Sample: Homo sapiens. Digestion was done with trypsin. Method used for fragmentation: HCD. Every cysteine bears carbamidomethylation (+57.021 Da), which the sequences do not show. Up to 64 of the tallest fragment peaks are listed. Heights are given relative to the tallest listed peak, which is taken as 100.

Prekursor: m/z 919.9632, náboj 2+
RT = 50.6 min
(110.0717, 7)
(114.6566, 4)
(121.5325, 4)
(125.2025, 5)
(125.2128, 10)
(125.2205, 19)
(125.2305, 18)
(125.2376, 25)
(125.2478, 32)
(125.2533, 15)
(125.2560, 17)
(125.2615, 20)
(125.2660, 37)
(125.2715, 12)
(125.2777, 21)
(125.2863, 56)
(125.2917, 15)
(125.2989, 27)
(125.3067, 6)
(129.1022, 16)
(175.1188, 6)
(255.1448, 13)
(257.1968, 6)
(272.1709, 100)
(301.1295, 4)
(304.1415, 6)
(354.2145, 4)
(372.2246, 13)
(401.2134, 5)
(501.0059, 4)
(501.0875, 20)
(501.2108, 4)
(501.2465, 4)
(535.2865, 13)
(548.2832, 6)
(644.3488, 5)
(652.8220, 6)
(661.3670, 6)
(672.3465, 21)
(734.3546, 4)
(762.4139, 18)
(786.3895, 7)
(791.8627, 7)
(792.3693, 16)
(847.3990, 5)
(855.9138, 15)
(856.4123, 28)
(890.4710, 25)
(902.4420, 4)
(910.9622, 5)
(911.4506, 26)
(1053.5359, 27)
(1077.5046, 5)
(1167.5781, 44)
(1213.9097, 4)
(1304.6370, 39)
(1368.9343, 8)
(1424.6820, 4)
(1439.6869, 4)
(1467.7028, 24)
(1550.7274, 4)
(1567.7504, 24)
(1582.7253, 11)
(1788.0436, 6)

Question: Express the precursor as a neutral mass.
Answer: The value is 1837.912 Da, the product of (m/z − 1.00728) and 2.

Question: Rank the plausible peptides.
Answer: {"KKDYHNYQTLFEPR": "99%"}

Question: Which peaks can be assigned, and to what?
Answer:
175.1188	y1
272.1709	y2
401.2134	y3
548.2832	y4
661.3670	y5
762.4139	y6
890.4710	y7
1053.5359	y8
1167.5781	y9
1304.6370	y10
652.8220	y10^2+
1467.7028	y11
734.3546	y11^2+
1582.7253	y12
791.8627	y12^2+
855.9138	y13^2+
257.1968	b2
372.2246	b3
535.2865	b4
672.3465	b5
786.3895	b6
1077.5046	b8
1567.7504	b12
255.1448	y2-17
847.3990	y13-17^2+
354.2145	b3-18
1550.7274	b12-17
644.3488	a5
910.9622	prec-18^2+
911.4506	prec-17^2+
301.1295	int YH
110.0717	imm. H
856.4123	y13^2+ isotope

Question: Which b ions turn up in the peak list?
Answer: b2, b3, b4, b5, b6, b8 and b12.